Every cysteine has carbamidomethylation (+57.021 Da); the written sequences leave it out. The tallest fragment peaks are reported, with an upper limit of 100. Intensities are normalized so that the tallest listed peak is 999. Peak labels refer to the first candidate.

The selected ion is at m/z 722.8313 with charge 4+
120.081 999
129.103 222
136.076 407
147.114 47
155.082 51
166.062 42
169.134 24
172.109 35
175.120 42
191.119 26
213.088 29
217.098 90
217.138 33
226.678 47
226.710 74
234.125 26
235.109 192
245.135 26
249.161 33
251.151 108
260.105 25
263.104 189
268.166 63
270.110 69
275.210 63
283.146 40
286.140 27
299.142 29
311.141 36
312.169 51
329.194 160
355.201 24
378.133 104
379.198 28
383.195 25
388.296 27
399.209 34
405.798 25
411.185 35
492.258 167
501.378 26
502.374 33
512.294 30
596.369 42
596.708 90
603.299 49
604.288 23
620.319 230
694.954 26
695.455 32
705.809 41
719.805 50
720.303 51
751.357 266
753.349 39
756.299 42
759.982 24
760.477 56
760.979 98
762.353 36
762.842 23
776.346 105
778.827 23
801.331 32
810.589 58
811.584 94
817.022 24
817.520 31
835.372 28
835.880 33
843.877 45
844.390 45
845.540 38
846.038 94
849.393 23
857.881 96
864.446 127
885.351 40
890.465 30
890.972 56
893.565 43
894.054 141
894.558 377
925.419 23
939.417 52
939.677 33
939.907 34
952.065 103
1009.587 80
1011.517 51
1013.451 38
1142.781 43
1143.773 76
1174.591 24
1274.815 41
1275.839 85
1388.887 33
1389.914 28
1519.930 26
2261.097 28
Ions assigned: 175.120 y(1) +R | 329.194 y(3) +PG | 492.258 y(4) +Y | 620.319 y(5) +Q | 751.357 y(6) +M | 864.446 y(7) +L | 1011.517 y(8) +F | 1174.591 y(9) +Y | 251.151 b(2) +IH | 411.185 b(3) +C | 756.299 b(6) +ETD | 885.351 b(7) +E | 1013.451 b(8) +K | 719.805 b(11) 2+ +DFY | 776.346 b(12) 2+ +L | 857.881 b(13) 2+ +Y | 939.417 b(14) 2+ +Y | 312.169 y(3)-NH3 | 603.299 y(5)-NH3 | 383.195 a(3) | 155.082 internal PG | 217.138 internal LM-CO | 235.109 internal DF-CO | 245.135 internal LM | 263.104 internal DF | 283.146 internal FY-CO | 311.141 internal FY | 120.081 Imm-F | 136.076 Imm-Y | 720.303 b(11) 2+ isotope
Ranked matches: {"IHCETDEKDFYLYYFLMQYPGR": "confident"}
Mods: only the fixed ones | Mass error: -0.9 ppm | Explained intensity: 51% | Cleavages seen: 15 of 21 | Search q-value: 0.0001 | Organism: Homo sapiens | Measured neutral mass: 2887.296 Da

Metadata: The sample under study is from Homo sapiens. Sample details: strain: HEK293T; material: nuclear extract; extract: pull-down with biotinylated G4-containing core promoter DNA; treatment: vehicle (DMSO). Digestion: trypsin. The peptide ions were fragmented by HCD; the mass spectrometer was Orbitrap Exploris 480.